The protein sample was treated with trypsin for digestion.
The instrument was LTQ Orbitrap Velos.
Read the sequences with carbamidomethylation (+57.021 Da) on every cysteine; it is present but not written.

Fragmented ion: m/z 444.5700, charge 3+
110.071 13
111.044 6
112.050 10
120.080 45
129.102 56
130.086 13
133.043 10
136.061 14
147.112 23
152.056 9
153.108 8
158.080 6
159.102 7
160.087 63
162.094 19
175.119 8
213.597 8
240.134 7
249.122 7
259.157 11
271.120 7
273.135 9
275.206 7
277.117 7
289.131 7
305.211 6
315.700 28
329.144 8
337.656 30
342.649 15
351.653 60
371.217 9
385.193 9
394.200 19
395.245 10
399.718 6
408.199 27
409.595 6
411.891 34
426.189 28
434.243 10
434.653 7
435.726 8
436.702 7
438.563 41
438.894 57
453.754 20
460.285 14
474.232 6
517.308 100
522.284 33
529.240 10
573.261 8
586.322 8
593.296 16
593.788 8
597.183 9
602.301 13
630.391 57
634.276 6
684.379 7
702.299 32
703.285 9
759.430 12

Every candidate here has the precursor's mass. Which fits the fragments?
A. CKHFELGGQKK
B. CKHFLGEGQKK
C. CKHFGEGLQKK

Option A, CKHFELGGQKK.

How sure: secure, 99%
Peak assignments: imm(H) at 110.071, imm(F) at 120.080, y1-H2O+ at 129.102, y1-NH3+ at 130.086, a1+ at 133.043, y1+ at 147.112, b3++ at 213.597, int FE-CO at 249.122, y5++ at 259.157, b2-H2O+ at 271.120, y2+ at 275.206, int FE at 277.117, b2+ at 289.131, y6++ at 315.700, b5-H2O++ at 342.649, b5++ at 351.653, y7-H2O++ at 371.217, b6++ at 408.199, b3+ at 426.189, b7++ at 436.702, prec-H2O+++ at 438.563, prec-NH3+++ at 438.894, y8++ at 453.754, y4+ at 460.285, y5+ at 517.308, y9++ at 522.284, b9++ at 529.240, b4+ at 573.261, y10++ at 586.322, b10++ at 593.296, y6+ at 630.391, b5+ at 702.299, y7+ at 759.430